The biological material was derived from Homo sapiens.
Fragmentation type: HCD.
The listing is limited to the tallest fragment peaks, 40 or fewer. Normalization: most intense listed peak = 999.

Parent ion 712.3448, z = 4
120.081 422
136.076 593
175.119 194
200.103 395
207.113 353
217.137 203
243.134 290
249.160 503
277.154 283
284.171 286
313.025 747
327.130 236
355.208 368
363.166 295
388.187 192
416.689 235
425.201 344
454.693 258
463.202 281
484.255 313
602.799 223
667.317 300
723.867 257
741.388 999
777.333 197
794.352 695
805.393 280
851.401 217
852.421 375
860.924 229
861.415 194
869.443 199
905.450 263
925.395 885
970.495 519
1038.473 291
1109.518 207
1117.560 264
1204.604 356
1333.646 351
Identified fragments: 284.171: y2 +HK, 355.208: y3 +A, 484.255: y4 +E, 741.388: y7 +GSI, 869.443: y8 +Q, 970.495: y9 +T, 1117.560: y10 +F, 1204.604: y11 +S, 602.799: y11^2, 1333.646: y12 +E, 667.317: y12^2, 723.867: y13^2 +I, 805.393: y14^2 +Y, 794.352: b8, 925.395: b9 +M, 463.202: b9^2, 1038.473: b10 +L, 1109.518: b11 +A, 852.421: y8-NH3, 860.924: y15-NH3^2, 327.130: b4-NH3, 777.333: b8-NH3, 454.693: b9-NH3^2, 200.103: internal-AQ, 243.134: internal-IE, 249.160: internal-YI-CO, 277.154: internal-YI, 363.166: internal-AQY, 120.081: imm(F), 136.076: imm(Y)
Assignment: AANSHQGQMLAQYIESFTQGSIEAHK
Estimated probability: 99%
Also possible: -
Mods: none
Molecular formula: C122H188N36O41S
Backbone bonds with an ion: 15 of 25
Protein: Dipeptidyl peptidase 3 (DPP3, Q9NY33)
Species: Homo sapiens
Measured neutral mass: 2845.350 Da